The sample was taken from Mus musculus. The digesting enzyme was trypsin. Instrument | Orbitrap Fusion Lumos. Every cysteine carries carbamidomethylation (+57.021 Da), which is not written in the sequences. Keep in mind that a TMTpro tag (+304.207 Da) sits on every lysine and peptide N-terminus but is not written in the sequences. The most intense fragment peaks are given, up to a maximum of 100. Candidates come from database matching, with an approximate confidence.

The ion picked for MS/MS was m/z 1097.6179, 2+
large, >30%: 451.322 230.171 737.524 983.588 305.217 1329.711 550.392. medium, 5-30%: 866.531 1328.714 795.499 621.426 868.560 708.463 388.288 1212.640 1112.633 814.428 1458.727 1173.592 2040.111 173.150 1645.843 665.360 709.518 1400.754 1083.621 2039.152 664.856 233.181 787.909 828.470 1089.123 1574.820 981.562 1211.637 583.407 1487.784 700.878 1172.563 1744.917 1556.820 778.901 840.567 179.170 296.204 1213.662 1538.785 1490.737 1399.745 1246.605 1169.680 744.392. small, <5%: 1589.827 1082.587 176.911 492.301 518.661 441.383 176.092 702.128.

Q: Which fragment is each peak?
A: 451.32 y1 +K, 550.39 y2 +V, 621.43 y3 +A, 708.46 y4 +S, 795.50 y5 +S, 866.53 y6 +A, 981.56 y7 +D, 1211.64 y9 +ET, 737.52 b1 +K, 868.56 b2 +M, 983.59 b3 +D, 1112.63 b4 +E, 1213.66 b5 +T, 1328.71 b6 +D, 664.86 b6++, 1399.75 b7 +A, 778.90 b9-NH3++, 709.52 a1, 840.57 a2, 305.22 whole tag, 665.36 b6++ 13C, 1329.71 b6 13C

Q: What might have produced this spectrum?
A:
1. KMDETDASSAVK: very high